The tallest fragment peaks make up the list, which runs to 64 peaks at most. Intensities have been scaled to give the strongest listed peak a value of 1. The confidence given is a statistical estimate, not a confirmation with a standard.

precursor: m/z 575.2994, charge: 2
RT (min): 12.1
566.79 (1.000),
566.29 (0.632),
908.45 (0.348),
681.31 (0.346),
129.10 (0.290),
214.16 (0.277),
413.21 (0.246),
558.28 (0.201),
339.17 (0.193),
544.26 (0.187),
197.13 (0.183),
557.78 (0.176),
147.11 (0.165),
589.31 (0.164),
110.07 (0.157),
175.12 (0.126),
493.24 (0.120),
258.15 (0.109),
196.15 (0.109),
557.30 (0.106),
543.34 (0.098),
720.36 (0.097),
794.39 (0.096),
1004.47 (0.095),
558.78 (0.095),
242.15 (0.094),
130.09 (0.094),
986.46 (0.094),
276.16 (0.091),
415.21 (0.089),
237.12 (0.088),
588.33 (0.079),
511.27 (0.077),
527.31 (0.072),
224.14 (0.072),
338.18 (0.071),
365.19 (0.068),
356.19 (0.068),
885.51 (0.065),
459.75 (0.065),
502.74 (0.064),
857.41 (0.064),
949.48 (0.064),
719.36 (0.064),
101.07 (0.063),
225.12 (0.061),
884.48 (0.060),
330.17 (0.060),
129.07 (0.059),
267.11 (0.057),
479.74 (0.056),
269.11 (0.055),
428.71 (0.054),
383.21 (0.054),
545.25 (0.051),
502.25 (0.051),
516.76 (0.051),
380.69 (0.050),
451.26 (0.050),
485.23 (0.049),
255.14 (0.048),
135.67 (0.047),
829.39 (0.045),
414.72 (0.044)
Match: QINLHMHEK (prob. 80%); or QLNLHMHEK (prob. 15%)
These differ only by I and L, which have the same mass.
Neutral mass: 1148.584 Da
What each peak is for the leading candidate: 147.11 (y(1)); 276.16 (y(2)); 413.21 (y(3)); 544.26 (y(4)); 681.31 (y(5)); 794.39 (y(6)); 908.45 (y(7)); 511.27 (y(8)++); 242.15 (b(2)); 356.19 (b(3)); 502.25 (b(8)++); 129.10 (y(1)-H2O); 130.09 (y(1)-NH3); 258.15 (y(2)-H2O); 224.14 (b(2)-H2O); 225.12 (b(2)-NH3); 338.18 (b(3)-H2O); 339.17 (b(3)-NH3); 451.26 (b(4)-H2O); 588.33 (b(5)-H2O); 589.31 (b(5)-NH3); 719.36 (b(6)-H2O); 720.36 (b(6)-NH3); 857.41 (b(7)-NH3); 428.71 (b(7)-H2O++); 986.46 (b(8)-NH3); 493.24 (b(8)-H2O++); 101.07 (a(1)); 214.16 (a(2)); 566.29 (precursor-H2O++); 566.79 (precursor-NH3++); 267.11 (internal-HE); 269.11 (internal-HM); 365.19 (internal-NLH); 110.07 (H immonium)

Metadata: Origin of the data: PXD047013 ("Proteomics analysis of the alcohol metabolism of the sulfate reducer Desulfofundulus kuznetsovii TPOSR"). The sample is from Desulfofundulus sp. TPOSR. Conditions of this sample: strain: TPOSR (DSM 110707); genome: GCF_011393055.1; material: cells; treatment: lactate (20 mM) as electron donor; time: mid-exponential phase. The peptides come from proteins digested with trypsin. Instrument: Orbitrap Exploris 480 (fragmentation by HCD).